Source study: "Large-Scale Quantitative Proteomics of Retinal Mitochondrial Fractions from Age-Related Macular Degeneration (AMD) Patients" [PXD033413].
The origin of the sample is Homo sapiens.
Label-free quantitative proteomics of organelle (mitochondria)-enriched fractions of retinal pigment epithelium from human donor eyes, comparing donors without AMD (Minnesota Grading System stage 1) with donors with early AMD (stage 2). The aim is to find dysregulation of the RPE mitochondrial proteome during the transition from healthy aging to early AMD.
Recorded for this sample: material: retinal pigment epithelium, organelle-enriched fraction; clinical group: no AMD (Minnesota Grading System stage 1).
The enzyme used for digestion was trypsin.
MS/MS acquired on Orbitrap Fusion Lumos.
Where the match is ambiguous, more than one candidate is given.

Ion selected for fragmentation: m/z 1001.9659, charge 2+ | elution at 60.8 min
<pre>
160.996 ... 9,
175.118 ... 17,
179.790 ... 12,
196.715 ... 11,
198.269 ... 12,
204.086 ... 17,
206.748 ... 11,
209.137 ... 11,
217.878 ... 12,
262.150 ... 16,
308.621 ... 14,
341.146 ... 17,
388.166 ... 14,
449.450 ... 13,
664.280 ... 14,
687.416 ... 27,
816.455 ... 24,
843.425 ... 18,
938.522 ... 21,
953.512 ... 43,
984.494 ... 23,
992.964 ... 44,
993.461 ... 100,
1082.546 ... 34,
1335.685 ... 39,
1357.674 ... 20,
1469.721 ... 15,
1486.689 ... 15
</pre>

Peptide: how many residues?
16 residues long.

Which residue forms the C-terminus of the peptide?
Arginine, written R.

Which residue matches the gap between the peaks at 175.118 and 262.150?
A residue mass of 87.032, that of serine (S), matches the observed gap of 87.032.

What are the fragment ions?
175.118 y1 +R | 262.150 y2 +S | 687.416 y6 | 816.455 y7 +E | 953.512 y8 +H | 1082.546 y9 +E | 1357.674 y11 +FQ | 388.166 b3 +QMQ | 1469.721 y12-NH3 | 992.964 parent-H2O^2 | 993.461 parent-NH3^2

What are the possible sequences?
QMQEEFQEHEAQLLSR
Chance of being right: 99%
Alternatives: none

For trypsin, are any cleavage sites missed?
Missed cleavages: none.

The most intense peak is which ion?
What appears at m/z 993.461 is parent-NH3^2, namely the whole peptide after loss of ammonia.